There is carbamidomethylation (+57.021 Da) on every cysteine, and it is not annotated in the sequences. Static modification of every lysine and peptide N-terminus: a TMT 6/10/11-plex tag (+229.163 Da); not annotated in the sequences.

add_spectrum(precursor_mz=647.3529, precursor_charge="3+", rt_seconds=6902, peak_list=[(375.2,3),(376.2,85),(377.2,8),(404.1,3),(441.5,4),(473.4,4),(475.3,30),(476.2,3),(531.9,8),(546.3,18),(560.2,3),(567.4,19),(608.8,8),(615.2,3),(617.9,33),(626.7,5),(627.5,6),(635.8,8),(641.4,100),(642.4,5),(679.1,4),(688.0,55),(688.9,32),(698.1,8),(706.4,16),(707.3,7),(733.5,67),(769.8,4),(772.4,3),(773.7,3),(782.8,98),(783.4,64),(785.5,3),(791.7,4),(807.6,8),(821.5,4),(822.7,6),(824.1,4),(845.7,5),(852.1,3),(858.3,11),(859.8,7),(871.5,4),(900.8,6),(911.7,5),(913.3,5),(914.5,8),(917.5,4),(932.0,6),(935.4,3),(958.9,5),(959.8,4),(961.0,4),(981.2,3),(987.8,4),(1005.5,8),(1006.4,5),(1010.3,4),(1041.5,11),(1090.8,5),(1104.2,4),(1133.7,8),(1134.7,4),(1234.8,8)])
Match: LGVQCAFGATCAVK
Certainty: 0.99
Also possible: none
Theoretical neutral mass: 1939.0425 Da
Mass error: -2.9 ppm
Matched intensity: 63%
Protein: Agrin (AGRN, O00468)
Taxon: Homo sapiens
Specificity: one end was not made by the enzyme
Order taken from the database: L1-Q4, C5-A6
Labelled peaks:
- y1, 376.2
- y1 isotope, 377.2
- y2, 475.3
- y2 isotope, 476.2
- b8^2+, 531.9
- y3, 546.3
- b9^2+, 567.4
- b10-H2O^2+, 608.8
- b10^2+, 617.9
- b4, 627.5
- precursor-H2O^3+, 641.4
- y4, 706.4
- y4 isotope, 707.3
- b12^2+, 733.5
- b13^2+, 782.8
- y5, 807.6
- b6, 858.3
- y7, 935.4
- b7, 1005.5
- b7 isotope, 1006.4
- b9, 1133.7
- b9 isotope, 1134.7
- b10, 1234.8

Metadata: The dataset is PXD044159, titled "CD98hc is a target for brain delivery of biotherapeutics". The biological material was derived from Homo sapiens. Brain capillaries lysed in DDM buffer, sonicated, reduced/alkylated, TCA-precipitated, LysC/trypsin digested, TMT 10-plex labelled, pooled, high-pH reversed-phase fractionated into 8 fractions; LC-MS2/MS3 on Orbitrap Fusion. Digestion protease: trypsin. The peptide ions were fragmented by CID; the mass spectrometer was Orbitrap Fusion. Low-resolution MS/MS; allow 0.5 m/z on fragment masses.